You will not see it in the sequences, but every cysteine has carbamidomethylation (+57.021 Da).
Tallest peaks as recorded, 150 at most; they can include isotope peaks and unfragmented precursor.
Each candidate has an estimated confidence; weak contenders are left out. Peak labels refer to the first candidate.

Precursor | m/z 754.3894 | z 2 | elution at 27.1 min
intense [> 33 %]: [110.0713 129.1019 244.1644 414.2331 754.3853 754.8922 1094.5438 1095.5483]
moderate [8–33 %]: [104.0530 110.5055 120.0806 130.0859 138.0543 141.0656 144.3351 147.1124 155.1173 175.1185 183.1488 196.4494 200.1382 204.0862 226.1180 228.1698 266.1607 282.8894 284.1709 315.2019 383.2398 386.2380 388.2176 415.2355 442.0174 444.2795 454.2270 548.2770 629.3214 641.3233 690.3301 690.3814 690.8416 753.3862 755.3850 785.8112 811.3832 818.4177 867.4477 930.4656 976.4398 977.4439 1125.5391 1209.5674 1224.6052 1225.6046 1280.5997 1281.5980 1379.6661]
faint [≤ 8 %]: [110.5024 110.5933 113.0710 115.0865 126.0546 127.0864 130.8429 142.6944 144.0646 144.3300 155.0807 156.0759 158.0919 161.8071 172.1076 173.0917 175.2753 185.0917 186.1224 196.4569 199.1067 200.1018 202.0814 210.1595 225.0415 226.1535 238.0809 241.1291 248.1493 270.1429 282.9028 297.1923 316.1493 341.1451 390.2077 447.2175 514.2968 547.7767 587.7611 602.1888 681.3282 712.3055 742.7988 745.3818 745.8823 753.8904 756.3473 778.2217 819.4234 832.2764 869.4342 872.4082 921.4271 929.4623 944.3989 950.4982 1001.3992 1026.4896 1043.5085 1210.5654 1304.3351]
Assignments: 147.1124 is y1, 284.1709 is y2, 383.2398 is y3, 641.3233 is y5, 756.3473 is y6, 869.4342 is y7, 1094.5438 is y9, 547.7767 is y9(2+), 1209.5674 is y10, 1280.5997 is y11, 1379.6661 is y12, 228.1698 is b2, 414.2331 is b4, 867.4477 is b8, 1125.5391 is b10, 1224.6052 is b11, 681.3282 is b12(2+), 129.1019 is y1-18, 130.0859 is y1-17, 266.1607 is y2-18, 210.1595 is b2-18, 386.2380 is a4, 745.3818 is parent-18(2+), 754.3853 is parent(2+), 341.1451 is int. DPQ, 454.2270 is int. DPQL, 110.0713 is Imm-H, 415.2355 is b4 M+1, 745.8823 is parent-18(2+) M+1, 754.8922 is parent(2+) M+1, 1095.5483 is y9 M+1, 1210.5654 is y10 M+1, 1225.6046 is b11 M+1, 1281.5980 is y11 M+1
Candidate: KVADPQLDEEVHK
P(correct): 99%
Modified residues: none
Chemical formula: C65H106N18O23
Calculated mass: 1506.7678 Da
Share of listed intensity explained: 51%
Neutral mass: 1506.764 Da
Stretches of unproven order: P5-Q6

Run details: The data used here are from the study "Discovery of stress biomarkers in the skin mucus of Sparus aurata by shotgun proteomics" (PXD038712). This one is from Sparus aurata. Sample details: material: skin mucus; treatment: hypoxia. The protease used was trypsin. Measurements were performed with Q Exactive as the instrument.